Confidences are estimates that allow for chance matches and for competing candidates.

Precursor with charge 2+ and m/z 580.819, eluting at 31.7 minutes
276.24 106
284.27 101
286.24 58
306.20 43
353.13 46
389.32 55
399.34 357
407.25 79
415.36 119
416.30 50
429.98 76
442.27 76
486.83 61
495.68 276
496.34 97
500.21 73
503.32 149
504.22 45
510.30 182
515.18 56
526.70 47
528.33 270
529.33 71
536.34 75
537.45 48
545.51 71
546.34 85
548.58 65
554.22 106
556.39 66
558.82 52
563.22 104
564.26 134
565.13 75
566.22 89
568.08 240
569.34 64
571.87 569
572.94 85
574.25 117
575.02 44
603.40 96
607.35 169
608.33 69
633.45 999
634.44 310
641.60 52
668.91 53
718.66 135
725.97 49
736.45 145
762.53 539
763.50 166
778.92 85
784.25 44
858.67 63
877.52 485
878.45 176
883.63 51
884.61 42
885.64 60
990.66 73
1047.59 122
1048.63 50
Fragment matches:
  276.24 y(2) +TR
  389.32 y(3) +L
  536.34 y(4) +F
  633.45 y(5) +P
  762.53 y(6) +E
  877.52 y(7) +D
  990.66 y(8) +L
  1047.59 y(9) +G
  284.27 b(3) +LGL
  399.34 b(4) +D
  528.33 b(5) +E
  885.64 b(8) +PFL
  510.30 b(5)-H2O
  607.35 b(6)-H2O
  571.87 precursor-H2O²⁺
  529.33 b(5) 13C
  608.33 b(6)-H2O 13C
  634.44 y(5) 13C
  763.50 y(6) 13C
  878.45 y(7) 13C
  1048.63 y(9) 13C
Call: LGLDEPFLTR (firm)
Intensity explained: 58%
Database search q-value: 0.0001

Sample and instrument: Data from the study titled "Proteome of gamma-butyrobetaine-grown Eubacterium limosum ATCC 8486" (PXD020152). The sample was sourced from Eubacterium limosum. Experimental condition: strain: ATCC 8486; genome: CP019962.1; material: cells; treatment: gamma-butyrobetaine as growth substrate; dose: 50 mM; medium: defined anaerobic low salt medium. The protein sample was treated with trypsin for digestion. Instrument | Orbitrap Fusion. Low-resolution MS/MS; allow 0.5 m/z on fragment masses.